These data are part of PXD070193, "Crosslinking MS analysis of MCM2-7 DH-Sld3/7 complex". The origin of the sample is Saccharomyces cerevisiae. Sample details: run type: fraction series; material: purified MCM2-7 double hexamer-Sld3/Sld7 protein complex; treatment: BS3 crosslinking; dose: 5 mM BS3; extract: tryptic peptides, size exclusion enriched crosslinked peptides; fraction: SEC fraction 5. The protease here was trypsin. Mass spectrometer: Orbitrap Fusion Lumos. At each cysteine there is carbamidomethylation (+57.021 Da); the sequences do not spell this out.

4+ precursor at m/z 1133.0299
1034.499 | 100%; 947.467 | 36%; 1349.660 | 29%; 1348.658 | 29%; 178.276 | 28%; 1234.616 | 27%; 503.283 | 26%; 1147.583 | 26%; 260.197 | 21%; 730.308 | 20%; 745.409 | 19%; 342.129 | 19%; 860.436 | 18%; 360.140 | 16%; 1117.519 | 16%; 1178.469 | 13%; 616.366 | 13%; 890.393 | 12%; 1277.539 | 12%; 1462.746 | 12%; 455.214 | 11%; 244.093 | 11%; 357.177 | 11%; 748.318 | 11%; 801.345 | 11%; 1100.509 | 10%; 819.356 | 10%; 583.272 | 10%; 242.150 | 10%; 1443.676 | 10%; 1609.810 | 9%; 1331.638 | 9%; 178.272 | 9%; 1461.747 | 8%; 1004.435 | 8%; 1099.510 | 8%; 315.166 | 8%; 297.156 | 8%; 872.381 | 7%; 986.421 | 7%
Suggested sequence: ETELQM[+15.9949]AANLQANNVYQDNER[+0.9840]DQEVFLNSLSSDEINELK (very likely, 90%)
Molecular formula: C189H298N52O75S; Calculated mass: 4528.0824 Da; Precursor error: +1.8 ppm; Matched intensity: 90%; Species: Saccharomyces cerevisiae; Observed mass: 4528.090 Da
Assigned peaks: 1034.499 is y9+; 947.467 is y8+; 1349.660 is y12+ isotope; 1348.658 is y12+; 1234.616 is y11+; 503.283 is y4+; 1147.583 is y10+; 260.197 is y2+; 730.308 is b6-H2O+; 745.409 is y6+; 342.129 is b3-H2O+; 860.436 is y7+; 360.140 is b3+; 1117.519 is b10+; 616.366 is y5+; 890.393 is b8+; 1462.746 is y13+ isotope; 455.214 is b4-H2O+; 244.093 is QD internal; 357.177 is QEV internal; 748.318 is b6+; 801.345 is b7-H2O+; 1100.509 is b10-H2O+ isotope; 819.356 is b7+; 583.272 is b5-H2O+; 242.150 is LQ internal; 1443.676 is y24++; 1331.638 is y12-NH3+; 1461.747 is y13+; 1004.435 is b9+; 1099.510 is b10-H2O+; 315.166 is LNS internal; 297.156 is LNS-H2O internal; 872.381 is b8-H2O+; 986.421 is b9-H2O+